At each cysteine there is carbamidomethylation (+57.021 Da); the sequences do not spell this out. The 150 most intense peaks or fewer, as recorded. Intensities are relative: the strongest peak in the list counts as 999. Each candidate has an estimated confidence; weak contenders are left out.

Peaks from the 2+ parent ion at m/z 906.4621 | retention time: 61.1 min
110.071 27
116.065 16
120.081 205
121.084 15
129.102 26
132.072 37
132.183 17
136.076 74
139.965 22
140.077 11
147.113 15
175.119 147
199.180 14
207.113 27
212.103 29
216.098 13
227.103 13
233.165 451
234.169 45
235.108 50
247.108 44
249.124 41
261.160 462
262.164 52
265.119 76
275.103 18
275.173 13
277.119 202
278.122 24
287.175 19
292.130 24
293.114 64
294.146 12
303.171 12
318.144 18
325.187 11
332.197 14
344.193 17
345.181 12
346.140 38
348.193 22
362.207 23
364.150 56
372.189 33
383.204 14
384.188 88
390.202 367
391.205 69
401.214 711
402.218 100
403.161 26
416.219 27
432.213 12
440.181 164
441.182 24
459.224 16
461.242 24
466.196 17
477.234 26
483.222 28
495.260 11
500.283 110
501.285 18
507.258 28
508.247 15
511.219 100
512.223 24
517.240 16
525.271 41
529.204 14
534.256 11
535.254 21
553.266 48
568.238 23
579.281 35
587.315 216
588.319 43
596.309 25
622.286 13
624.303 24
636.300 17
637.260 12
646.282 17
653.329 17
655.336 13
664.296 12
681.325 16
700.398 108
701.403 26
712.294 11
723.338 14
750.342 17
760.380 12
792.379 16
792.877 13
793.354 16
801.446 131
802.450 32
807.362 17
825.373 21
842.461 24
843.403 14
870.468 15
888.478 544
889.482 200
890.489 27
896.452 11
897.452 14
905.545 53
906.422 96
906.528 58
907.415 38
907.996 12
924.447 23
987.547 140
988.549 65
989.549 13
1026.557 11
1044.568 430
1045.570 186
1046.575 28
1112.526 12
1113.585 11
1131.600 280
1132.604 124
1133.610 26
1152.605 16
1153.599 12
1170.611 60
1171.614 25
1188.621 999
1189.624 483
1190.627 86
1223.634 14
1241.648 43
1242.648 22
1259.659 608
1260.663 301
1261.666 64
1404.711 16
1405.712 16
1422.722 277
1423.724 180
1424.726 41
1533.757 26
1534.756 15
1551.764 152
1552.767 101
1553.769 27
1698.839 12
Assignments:
175.119,y1 +R
401.214,y3 +PE
500.283,y4 +V
587.315,y5 +S
700.398,y6 +L
801.446,y7 +T
888.478,y8 +S
987.547,y9 +V
1044.568,y10 +G
1131.600,y11 +S
1188.621,y12 +G
1259.659,y13 +A
1422.722,y14 +Y
1551.764,y15 +E
1698.839,y16 +F
261.160,b2 +IF
390.202,b3 +E
553.266,b4 +Y
624.303,b5 +A
681.325,b6 +G
825.373,b8 +SG
924.447,b9 +V
1112.526,b11 +ST
383.204,y3-H2O
384.188,y3-NH3
870.468,y8-H2O
1026.557,y10-H2O
1113.585,y11-H2O
1170.611,y12-H2O
1241.648,y13-H2O
1404.711,y14-H2O
1533.757,y15-H2O
372.189,b3-H2O
535.254,b4-H2O
750.342,b7-H2O
807.362,b8-H2O
233.165,a2
362.207,a3
525.271,a4
596.309,a5
653.329,a6
896.452,a9
897.452,p-H2O 2+
207.113,internal-YA-CO
216.098,internal-AGS
227.103,internal-PE
235.108,internal-YA
249.124,internal-FE-CO
265.119,internal-EY-CO
275.103,internal-EY-H2O
277.119,internal-FE
292.130,internal-YAG
293.114,internal-EY
346.140,internal-EYA-H2O
364.150,internal-EYA
440.181,internal-FEY
511.219,internal-FEYA
120.081,Imm-F
136.076,Imm-Y
121.084,Imm-F M+1
234.169,a2 M+1
262.164,b2 M+1
278.122,internal-FE M+1
391.205,b3 M+1
402.218,y3 M+1
441.182,internal-FEY M+1
501.285,y4 M+1
512.223,internal-FEYA M+1
588.319,y5 M+1
701.403,y6 M+1
802.450,y7 M+1
889.482,y8 M+1
890.489,y8 M+2
988.549,y9 M+1
989.549,y9 M+2
1045.570,y10 M+1
1046.575,y10 M+2
1132.604,y11 M+1
1133.610,y11 M+2
1171.614,y12-H2O M+1
1189.624,y12 M+1
1190.627,y12 M+2
1242.648,y13-H2O M+1
1260.663,y13 M+1
1261.666,y13 M+2
1405.712,y14-H2O M+1
1423.724,y14 M+1
1424.726,y14 M+2
1534.756,y15-H2O M+1
1552.767,y15 M+1
1553.769,y15 M+2
Interpretation: IFEYAGSGVSTLSVPER
Conf.: 99%
PTMs: none
Formula: C81H126N20O27
Mass error: -0.3 ppm
Cleavages seen: 15 of 16
Organism: Dehalobacter restrictus
Measured neutral mass: 1810.910 Da

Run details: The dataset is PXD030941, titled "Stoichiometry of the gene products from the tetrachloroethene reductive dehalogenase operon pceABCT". Sample origin: Dehalobacter restrictus. Protein digestion was performed with trypsin. Spectra were acquired by HCD fragmentation; the instrument was Orbitrap Exploris 480.